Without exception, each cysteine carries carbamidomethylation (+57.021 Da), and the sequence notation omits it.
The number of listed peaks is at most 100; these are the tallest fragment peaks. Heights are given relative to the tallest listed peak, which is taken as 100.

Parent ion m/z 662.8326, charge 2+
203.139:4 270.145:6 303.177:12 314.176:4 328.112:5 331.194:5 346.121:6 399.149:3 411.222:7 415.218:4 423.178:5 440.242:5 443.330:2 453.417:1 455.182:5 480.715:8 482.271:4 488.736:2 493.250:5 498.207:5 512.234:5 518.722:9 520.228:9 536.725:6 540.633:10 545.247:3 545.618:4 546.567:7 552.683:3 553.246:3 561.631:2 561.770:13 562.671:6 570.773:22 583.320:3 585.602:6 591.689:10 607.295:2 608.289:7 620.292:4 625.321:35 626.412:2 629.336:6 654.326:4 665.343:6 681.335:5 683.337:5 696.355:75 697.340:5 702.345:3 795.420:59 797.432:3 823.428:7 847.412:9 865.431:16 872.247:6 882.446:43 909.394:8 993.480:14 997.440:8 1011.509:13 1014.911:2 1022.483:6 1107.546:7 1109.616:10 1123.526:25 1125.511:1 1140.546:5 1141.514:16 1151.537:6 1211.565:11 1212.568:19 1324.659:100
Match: LAEESVAANHQR
Assignment confidence: almost certain
Mods: none; Formula: C54H89N19O20; Monoisotopic mass: 1323.6531 Da; Error: -1.9 ppm; Matched intensity: 62%; Backbone bonds with an ion: 9 of 11; Order taken from the database: A8-N9, Q11-R12
Fragment assignments: 303.177 -> y2, 440.242 -> y3, 625.321 -> y5, 696.355 -> y6, 795.420 -> y7, 882.446 -> y8, 1011.509 -> y9, 1140.546 -> y10, 570.773 -> y10²⁺, 1211.565 -> y11, 314.176 -> b3, 1022.483 -> b10, 608.289 -> y5-NH3, 865.431 -> y8-NH3, 993.480 -> y9-H2O, 1123.526 -> y10-NH3, 561.770 -> y10-H2O²⁺, 512.234 -> b5-H2O, 654.326 -> prec-NH3²⁺, 1324.659 -> prec

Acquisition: The protease used was trypsin. Instrument of acquisition: timsTOF Pro.